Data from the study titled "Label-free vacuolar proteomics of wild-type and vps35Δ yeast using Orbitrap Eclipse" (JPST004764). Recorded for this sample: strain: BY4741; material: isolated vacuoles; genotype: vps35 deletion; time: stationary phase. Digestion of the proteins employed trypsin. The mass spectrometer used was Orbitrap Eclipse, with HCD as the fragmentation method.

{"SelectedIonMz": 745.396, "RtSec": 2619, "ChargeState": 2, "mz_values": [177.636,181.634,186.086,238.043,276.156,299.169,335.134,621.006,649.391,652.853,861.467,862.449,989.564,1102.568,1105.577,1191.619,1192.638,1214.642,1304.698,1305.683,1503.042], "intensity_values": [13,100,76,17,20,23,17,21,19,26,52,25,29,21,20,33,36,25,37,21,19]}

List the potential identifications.
GQLSDKPDIFLEK
Certainty: 99%

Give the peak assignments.
  276.156 y2+
  649.391 y5+
  861.467 y7+
  989.564 y8+
  1191.619 y10+
  1304.698 y11+
  652.853 y11++
  186.086 b2+
  299.169 b3+
  1214.642 b11+

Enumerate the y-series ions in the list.
y2, y5, y7, y8, y10 and y11.

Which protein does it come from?
Vacuolar transporter chaperone complex subunit 2 (VTC2, P43585), residues 310 to 322.

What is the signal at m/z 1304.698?
Peak at m/z 1304.698, assigned y11+: the last 11 residues (LSDKPDIFLEK), charge 1+.

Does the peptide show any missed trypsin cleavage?
No, none.